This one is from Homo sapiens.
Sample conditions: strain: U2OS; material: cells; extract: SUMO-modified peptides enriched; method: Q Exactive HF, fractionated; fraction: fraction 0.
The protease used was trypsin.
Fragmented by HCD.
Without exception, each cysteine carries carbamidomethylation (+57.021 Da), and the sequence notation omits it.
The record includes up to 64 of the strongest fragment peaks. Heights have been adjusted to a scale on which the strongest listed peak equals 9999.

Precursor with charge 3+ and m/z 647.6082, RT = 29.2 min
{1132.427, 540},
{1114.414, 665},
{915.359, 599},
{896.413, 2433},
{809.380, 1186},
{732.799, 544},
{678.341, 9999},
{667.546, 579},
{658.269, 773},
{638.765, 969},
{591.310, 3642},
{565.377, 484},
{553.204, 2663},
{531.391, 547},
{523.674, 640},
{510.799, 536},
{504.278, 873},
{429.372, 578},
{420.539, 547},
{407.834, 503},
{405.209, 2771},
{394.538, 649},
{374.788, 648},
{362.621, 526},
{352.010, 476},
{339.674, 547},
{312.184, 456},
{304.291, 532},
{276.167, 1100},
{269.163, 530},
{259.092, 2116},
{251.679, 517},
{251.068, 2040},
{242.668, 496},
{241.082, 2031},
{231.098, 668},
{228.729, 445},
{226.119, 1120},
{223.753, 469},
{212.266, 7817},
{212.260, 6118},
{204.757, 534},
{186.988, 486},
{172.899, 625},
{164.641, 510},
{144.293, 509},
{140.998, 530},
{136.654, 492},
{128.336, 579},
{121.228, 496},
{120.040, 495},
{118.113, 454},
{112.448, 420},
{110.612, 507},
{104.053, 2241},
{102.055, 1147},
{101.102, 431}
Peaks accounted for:
m/z 276.167: y2
m/z 405.209: y3
m/z 504.278: y4
m/z 591.310: y5
m/z 678.341: y6
m/z 339.674: y6^2
m/z 809.380: y7
m/z 896.413: y8
m/z 259.092: b2
m/z 658.269: b6
m/z 1132.427: b10
m/z 241.082: b2-H2O
m/z 1114.414: b10-H2O
m/z 102.055: a1
m/z 231.098: a2
m/z 226.119: internal PQ
m/z 104.053: Imm-M
Top hit: EEPQSSEEESMSSVETR - confident
Modified residues: none; Precursor mass error: +3.8 ppm; Share of listed intensity explained: 47%; Species: Homo sapiens; Precursor neutral mass: 1939.803 Da